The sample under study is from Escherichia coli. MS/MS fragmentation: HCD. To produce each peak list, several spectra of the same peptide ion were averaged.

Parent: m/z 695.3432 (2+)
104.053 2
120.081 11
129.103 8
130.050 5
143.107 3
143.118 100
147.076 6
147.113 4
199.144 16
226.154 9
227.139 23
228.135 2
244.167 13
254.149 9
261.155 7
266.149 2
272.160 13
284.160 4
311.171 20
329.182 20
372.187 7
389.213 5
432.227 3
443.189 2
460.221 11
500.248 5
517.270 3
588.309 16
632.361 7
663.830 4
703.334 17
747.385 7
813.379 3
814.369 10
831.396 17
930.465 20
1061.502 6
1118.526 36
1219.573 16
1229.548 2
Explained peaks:
| m/z | ion |
|---|---|
| 147.113 | y1 |
| 261.155 | y2 |
| 389.213 | y3 |
| 517.270 | y4 |
| 588.309 | y5 |
| 703.334 | y6 |
| 831.396 | y7 |
| 930.465 | y8 |
| 1061.502 | y9 |
| 1118.526 | y10 |
| 1219.573 | y11 |
| 272.160 | b2 |
| 329.182 | b3 |
| 460.221 | b4 |
| 129.103 | y1-H2O |
| 372.187 | y3-NH3 |
| 500.248 | y4-NH3 |
| 813.379 | y7-H2O |
| 814.369 | y7-NH3 |
| 254.149 | b2-H2O |
| 311.171 | b3-H2O |
| 143.118 | a1 |
| 244.167 | a2 |
| 432.227 | a4 |
| 228.135 | int VQ |
| 443.189 | int QDAQ |
| 104.053 | immonium M |
Sequences that fit:
  [Carbamidomethyl]-LTGMVQDAQQNK [0.99]
Calculated monoisotopic mass: 1388.6718 Da | Matched intensity: 79% | Backbone bonds with an ion: 11 of 11 | Source protein: Glycerophosphodiester phosphodiesterase, periplasmic (glpQ, P09394) | Location: 296-307 | Protein's organism: Escherichia coli